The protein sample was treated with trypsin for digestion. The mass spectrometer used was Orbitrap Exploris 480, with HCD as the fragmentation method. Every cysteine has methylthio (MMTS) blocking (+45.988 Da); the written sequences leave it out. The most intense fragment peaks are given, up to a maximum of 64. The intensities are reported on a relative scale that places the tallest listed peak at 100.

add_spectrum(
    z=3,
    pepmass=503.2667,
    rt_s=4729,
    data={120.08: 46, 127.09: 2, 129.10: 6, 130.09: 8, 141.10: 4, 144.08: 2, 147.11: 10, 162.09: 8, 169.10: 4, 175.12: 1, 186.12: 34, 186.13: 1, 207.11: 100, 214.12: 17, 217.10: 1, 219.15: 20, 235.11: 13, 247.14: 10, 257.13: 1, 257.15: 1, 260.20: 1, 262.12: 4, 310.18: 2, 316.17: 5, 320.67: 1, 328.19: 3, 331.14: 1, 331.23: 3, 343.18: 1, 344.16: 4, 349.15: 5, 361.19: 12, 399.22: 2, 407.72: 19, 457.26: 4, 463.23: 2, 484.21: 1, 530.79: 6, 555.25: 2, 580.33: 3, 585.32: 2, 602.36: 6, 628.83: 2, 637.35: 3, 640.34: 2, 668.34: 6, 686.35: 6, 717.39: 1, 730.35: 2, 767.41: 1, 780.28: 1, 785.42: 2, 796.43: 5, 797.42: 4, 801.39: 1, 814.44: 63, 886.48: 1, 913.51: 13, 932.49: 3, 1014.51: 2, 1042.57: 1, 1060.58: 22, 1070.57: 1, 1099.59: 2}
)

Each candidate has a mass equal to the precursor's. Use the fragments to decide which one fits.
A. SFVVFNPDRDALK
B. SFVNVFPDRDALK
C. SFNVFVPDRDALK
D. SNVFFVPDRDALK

Answer: C
Count of matched b and y ions: 9 for A, 11 for B, 15 for C and 11 for D.

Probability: 99%
Matched peaks: 147.11 is y1, 260.20 is y2, 331.23 is y3, 602.36 is y5, 717.39 is y6, 814.44 is y7, 407.72 is y7 2+, 913.51 is y8, 457.26 is y8 2+, 1060.58 is y9, 530.79 is y9 2+, 580.33 is y10 2+, 637.35 is y11 2+, 235.11 is b2, 349.15 is b3, 129.10 is y1-H2O, 130.09 is y1-NH3, 796.43 is y7-H2O, 797.42 is y7-NH3, 1042.57 is y9-H2O, 628.83 is y11-NH3 2+, 217.10 is b2-H2O, 331.14 is b3-H2O, 207.11 is a2, 186.12 is int NV-CO, 214.12 is int NV, 219.15 is int VF-CO, 247.14 is int VF, 262.12 is int FN, 343.18 is int RDA, 361.19 is int FNV, 484.21 is int PDRD, 555.25 is int PDRDA, 668.34 is int PDRDAL, 120.08 is imm F